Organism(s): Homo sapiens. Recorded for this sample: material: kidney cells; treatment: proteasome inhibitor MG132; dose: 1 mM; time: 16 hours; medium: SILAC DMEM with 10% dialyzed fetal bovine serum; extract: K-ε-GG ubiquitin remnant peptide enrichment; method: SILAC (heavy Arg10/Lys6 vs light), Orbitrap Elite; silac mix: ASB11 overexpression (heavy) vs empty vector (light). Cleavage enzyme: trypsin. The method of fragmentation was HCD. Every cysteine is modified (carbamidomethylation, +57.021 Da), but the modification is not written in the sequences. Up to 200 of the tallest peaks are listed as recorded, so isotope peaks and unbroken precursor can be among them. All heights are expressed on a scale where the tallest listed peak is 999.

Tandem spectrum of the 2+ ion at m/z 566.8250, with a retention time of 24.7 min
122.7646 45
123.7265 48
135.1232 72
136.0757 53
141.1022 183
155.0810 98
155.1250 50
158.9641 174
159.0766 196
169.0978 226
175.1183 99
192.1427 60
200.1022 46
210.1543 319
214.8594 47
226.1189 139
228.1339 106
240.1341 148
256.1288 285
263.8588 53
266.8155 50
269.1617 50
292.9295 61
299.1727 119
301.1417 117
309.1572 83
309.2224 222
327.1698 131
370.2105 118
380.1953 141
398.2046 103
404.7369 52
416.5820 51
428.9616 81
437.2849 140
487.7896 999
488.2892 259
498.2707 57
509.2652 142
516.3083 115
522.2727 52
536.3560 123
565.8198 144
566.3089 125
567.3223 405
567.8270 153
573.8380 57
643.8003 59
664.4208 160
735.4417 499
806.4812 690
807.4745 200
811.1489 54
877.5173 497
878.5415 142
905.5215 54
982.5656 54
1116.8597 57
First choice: TGPAAAQVQVGK[Label:13C(6)], 99%
Precursor mass error: +1.0 ppm
Cleavages seen: 10 of 11
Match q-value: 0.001
Measured neutral mass: 1131.635 Da
Stretches of unproven order: G11-K12
Identified fragments:
y2 +GK[Label:13C(6)]	210.1543
y3 +V	309.2224
y4 +Q	437.2849
y5 +V	536.3560
y6 +Q	664.4208
y7 +A	735.4417
y8 +A	806.4812
y9 +A	877.5173
y10^2 +P	487.7896
y11^2 +G	516.3083
b2 +TG	159.0766
b3 +P	256.1288
b4 +A	327.1698
b5 +A	398.2046
y1-H2O	135.1232
y2-H2O	192.1427
b4-H2O	309.1572
b5-H2O	380.1953
a3	228.1339
a4	299.1727
a5	370.2105
internal-PA-CO	141.1022
internal-GP	155.0810
internal-PA	169.0978
internal-AQ	200.1022
internal-GPA	226.1189
internal-PAA	240.1341
y10^2 isotope	488.2892
y8 isotope	807.4745